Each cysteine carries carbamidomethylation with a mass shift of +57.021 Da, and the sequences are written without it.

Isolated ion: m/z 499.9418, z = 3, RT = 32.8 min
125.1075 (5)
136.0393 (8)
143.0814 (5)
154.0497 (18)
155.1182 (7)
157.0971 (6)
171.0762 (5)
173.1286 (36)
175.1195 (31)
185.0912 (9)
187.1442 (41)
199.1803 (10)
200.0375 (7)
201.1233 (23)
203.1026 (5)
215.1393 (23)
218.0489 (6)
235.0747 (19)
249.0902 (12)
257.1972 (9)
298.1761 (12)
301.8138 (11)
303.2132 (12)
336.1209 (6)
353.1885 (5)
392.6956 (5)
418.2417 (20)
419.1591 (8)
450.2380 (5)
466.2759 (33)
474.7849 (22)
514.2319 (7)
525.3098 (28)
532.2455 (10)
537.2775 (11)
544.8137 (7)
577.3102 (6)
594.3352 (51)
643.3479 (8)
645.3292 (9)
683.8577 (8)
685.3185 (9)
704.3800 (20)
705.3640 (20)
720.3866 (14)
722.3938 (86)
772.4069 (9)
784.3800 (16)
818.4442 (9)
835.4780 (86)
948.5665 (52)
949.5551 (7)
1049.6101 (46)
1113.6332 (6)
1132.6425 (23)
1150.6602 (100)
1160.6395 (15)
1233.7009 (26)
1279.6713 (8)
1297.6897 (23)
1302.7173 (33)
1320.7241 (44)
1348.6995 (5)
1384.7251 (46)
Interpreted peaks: 1150.66 y9; 835.48 y6; 722.39 y5; 948.57 y7; 594.34 y4; 1384.73 y11; 1049.61 y8; 1320.72 y11-CH4SO; 187.14 internal TL-CO; 173.13 a2; 466.28 y3; 175.12 y1; 525.31 y8 2+; 1233.70 y10-CH4SO; 1297.69 y10; 201.12 b2; 1132.64 y9-H2O; 215.14 internal TL; 474.78 y7 2+; 418.24 y6 2+; 705.36 y5-NH3; 235.07 internal SM(ox); 303.21 y2; 249.09 internal M(ox)T; 532.25 b5-H2O; 185.09 internal TT-H2O; 818.44 y6-NH3; 645.33 b6-H2O; 683.86 y11-H2O 2+; 1279.67 y10-H2O; 336.12 internal SM(ox)T; 577.31 y4-NH3; 353.19 y5-NH3 2+; 203.10 internal TT
Matches:
  LSM(ox)TTLLQQYKR (confidence 0.99)
Modifications: oxidation on M3; Elemental formula: C65H112N18O20S; Monoisotopic mass: 1496.8021 Da; Mass error: +1.0 ppm; Bond coverage: 11 of 11; Protein match: Uncharacterized protein (SMACR_01474, A0A8S8ZUC3); Location: 633-644; Taxon: Sordaria macrospora; Measured neutral mass: 1496.804 Da; Residues whose order the peaks leave open: none

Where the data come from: Species: Sordaria macrospora. Recorded for this sample: strain: R19027 (wild type); genotype: wild type; genome: PRJNA391581; material: mycelium; time: 7 days; medium: BMM liquid medium; method: trypsin digestion, pH 8. Proteins were digested with trypsin.